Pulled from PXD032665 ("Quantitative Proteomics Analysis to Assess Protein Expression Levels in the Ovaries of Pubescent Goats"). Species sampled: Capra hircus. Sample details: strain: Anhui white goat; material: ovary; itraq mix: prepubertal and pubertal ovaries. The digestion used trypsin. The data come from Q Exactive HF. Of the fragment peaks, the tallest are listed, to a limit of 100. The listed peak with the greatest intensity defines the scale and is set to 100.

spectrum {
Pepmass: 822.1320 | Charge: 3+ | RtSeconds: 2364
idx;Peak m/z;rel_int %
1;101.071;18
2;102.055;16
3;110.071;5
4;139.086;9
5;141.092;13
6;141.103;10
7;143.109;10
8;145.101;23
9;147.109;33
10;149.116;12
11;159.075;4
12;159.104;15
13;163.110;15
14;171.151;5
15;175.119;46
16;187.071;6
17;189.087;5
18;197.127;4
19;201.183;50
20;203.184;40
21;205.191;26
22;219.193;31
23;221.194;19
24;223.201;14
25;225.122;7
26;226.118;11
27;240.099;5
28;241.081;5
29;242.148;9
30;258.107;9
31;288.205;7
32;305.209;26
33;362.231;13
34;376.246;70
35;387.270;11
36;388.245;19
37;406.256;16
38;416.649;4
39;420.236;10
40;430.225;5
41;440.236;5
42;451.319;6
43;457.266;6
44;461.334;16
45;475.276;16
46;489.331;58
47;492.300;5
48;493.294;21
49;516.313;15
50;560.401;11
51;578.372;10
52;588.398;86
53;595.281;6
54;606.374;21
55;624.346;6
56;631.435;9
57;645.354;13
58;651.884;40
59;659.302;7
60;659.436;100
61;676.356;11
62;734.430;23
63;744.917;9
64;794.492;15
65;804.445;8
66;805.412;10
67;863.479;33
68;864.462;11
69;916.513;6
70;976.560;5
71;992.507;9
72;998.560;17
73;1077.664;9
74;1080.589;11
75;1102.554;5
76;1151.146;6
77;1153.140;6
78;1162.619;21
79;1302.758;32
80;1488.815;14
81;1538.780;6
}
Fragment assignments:
175.119,y1
651.884,y8++
863.479,b5
1302.758,y8
305.209,whole tag
734.430,b4
606.374,b3
493.294,b2
1162.619,b8
101.071,imm. Q
102.055,imm. E
406.256,b1
475.276,b2-H2O
516.313,y4
1488.815,y10
645.354,y5
1080.589,b14-NH3++
387.270,y3
578.372,a3
744.917,y10++
1077.664,y6
288.205,y2
976.560,b6
Best match: (itraq8)-TSLQELGEPQK(itraq8)EEVLR - 99%
Modifications: an iTRAQ 8-plex tag on the N-terminus and an iTRAQ 8-plex tag on K11
Molecular formula: C93[13C]14H182N28[15N]2O35
Calculated monoisotopic mass: 2463.3794 Da
Error: -2.1 ppm
Intensity explained: 31%
Cleavages seen: 13 of 15
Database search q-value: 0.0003
Measured neutral mass: 2463.374 Da